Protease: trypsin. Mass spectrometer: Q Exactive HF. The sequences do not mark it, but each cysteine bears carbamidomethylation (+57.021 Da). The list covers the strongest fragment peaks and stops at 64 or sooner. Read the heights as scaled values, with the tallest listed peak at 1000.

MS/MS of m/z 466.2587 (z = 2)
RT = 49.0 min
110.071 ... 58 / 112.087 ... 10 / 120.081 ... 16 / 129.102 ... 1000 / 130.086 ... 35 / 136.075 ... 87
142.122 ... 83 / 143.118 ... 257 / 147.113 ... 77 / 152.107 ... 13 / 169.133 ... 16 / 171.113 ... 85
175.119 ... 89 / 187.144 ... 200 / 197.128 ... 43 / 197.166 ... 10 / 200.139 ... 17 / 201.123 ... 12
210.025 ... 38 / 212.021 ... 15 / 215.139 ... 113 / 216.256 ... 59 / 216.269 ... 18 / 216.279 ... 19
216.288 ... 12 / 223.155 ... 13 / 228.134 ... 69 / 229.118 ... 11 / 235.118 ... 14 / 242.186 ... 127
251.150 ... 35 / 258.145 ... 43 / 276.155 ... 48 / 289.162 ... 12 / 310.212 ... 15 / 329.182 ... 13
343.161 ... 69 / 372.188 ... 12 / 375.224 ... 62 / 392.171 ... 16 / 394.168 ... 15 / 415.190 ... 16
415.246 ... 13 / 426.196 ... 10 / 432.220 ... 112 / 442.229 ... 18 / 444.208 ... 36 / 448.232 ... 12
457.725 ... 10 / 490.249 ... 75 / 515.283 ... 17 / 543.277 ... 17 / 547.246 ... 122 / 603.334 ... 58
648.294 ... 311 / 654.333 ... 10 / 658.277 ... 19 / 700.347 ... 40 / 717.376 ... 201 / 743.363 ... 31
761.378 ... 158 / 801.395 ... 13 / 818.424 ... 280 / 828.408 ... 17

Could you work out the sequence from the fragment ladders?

From precursor m/z 466.2587 and charge 2+, the neutral mass comes to 930.503 Da.

y ions: C-terminus first, starting mass water plus a proton (19.018):
y1 147.113: +128.095 = K
y2 276.155: +129.042 = E
y3 375.224: +99.069 = V
y4 490.249: +115.025 = D
y5 603.334: +113.085 = L/I
y6 717.376: +114.042 = N
y7 818.424: +101.048 = T
Step from the final y ion to the whole peptide (MH+): 113.09 = L/I

The b ions, taken from the N-terminus, build up from a proton (1.007):
b2 215.139: +214.132 = maybe L/I + T; order not shown
b3 329.182: +114.043 = N

matched_peptide = ITNLDVEK; calculated_mass = 930.502 Da. The steps do not tell L from I, so the letters chosen there are not shown by the ladders.

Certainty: 99%
Explained peaks:
- y1-H2O, 129.10
- y7, 818.42
- y6, 717.38
- a2, 187.14
- b2, 215.14
- y1, 147.11
- y4, 490.25
- int NLD, 343.16
- y3, 375.22
- y5, 603.33
- y2, 276.16
- b2-H2O, 197.13
- y2-H2O, 258.15
- y6-NH3, 700.35
- int TNLD, 444.21
- y1-NH3, 130.09
- int NLDV, 442.23
- y7-NH3, 801.40
- b3, 329.18
Probably co-isolated: GLLTDQER, 2+, precursor 466.25. Ions: b2 171.11, y1 175.12, y3 432.22, y4 547.25, y5 648.29, y6 761.38